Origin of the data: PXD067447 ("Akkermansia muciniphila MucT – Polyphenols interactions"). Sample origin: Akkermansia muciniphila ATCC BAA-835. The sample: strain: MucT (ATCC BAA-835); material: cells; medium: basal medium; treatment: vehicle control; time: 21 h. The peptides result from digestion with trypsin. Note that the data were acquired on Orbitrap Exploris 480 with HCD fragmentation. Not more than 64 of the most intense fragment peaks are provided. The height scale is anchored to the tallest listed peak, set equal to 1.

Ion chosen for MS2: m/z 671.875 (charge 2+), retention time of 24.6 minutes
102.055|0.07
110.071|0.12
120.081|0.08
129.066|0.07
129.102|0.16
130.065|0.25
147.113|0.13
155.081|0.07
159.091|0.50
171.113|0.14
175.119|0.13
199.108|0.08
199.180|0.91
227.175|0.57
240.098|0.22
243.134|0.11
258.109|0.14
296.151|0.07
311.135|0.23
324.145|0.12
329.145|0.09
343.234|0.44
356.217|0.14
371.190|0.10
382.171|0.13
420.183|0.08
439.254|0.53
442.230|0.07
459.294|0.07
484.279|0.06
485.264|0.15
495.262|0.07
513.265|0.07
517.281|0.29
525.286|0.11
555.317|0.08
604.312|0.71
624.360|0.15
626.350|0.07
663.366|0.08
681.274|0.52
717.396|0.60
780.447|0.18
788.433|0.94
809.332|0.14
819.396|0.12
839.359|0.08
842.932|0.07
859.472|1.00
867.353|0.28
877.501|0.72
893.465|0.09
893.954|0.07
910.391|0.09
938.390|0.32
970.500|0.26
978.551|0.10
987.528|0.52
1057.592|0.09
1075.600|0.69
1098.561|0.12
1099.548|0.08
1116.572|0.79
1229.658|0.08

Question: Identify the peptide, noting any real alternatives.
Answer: LLEQAALSC[+71.0371]PVK
Est. probability: 0.90
Also possible: none in contention

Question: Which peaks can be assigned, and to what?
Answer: E immonium = 102.055, y(1)-H2O = 129.102, y(1) = 147.113, a(2) = 199.180, b(2) = 227.175, internal-EQ-H2O = 240.098, internal-LE = 243.134, internal-EQ = 258.109, internal-EQA-H2O = 311.135, internal-EQA = 329.145, y(3) = 343.234, b(3) = 356.217, internal-LEQ = 371.190, internal-LEQA = 442.230, b(4) = 484.279, y(9)-H2O 2+ = 485.264, y(4) = 517.281, b(5) = 555.317, y(5) = 604.312, b(6) = 626.350, parent-NH3 2+ = 663.366, y(6) = 717.396, y(7) = 788.433, y(8) = 859.472, y(9)-NH3 = 970.500, y(9) = 987.528, y(10)-H2O = 1098.561, y(10)-NH3 = 1099.548, y(10) = 1116.572, y(11) = 1229.658

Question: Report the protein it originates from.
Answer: OsmC family protein (Amuc_0342, B2UMX5), residues 107 to 118.